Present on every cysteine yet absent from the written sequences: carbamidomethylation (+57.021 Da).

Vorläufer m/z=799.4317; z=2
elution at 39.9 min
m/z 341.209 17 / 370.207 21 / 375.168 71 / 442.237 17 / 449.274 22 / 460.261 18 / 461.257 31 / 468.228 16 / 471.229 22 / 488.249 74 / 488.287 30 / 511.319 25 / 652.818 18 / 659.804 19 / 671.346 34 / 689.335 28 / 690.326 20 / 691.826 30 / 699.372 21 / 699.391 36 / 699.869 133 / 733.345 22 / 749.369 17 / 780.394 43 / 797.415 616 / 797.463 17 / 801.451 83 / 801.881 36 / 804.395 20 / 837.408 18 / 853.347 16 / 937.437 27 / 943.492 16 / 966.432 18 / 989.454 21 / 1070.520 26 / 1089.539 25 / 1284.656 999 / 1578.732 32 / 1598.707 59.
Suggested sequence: TVIPYNLPPDEIAR
Match confidence: strong
Formula: C73H116N18O22 | Precursor mass error: -1.4 ppm | Share of listed intensity explained: 70% | Taxon: Caulobacter vibrioides
Fragment ions:
m/z 341.209 17 ? / 370.207 21 ? / 375.168 71 int PYN / 442.237 17 ? / 449.274 22 ? / 460.261 18 ? / 461.257 31 ? / 468.228 16 ? / 471.229 22 ? / 488.249 74 int IPYN / 488.287 30 y4 / 511.319 25 ? / 652.818 18 ? / 659.804 19 ? / 671.346 34 b6-NH3 / 689.335 28 ? / 690.326 20 ? / 691.826 30 ? / 699.372 21 y12++ / 699.391 36 ? / 699.869 133 ? / 733.345 22 ? / 749.369 17 ? / 780.394 43 y7-NH3 / 797.415 616 y7 / 797.463 17 ? / 801.451 83 b7 / 801.881 36 ? / 804.395 20 ? / 837.408 18 ? / 853.347 16 ? / 937.437 27 ? / 943.492 16 ? / 966.432 18 ? / 989.454 21 ? / 1070.520 26 ? / 1089.539 25 ? / 1284.656 999 y11 / 1578.732 32 ? / 1598.707 59 ?.

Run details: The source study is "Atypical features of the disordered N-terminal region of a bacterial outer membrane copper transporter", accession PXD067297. Taxon: Caulobacter vibrioides NA1000. Recorded for this sample: strain: NA1000; medium: PYE. For digestion, trypsin was used. The instrument was timsTOF Pro.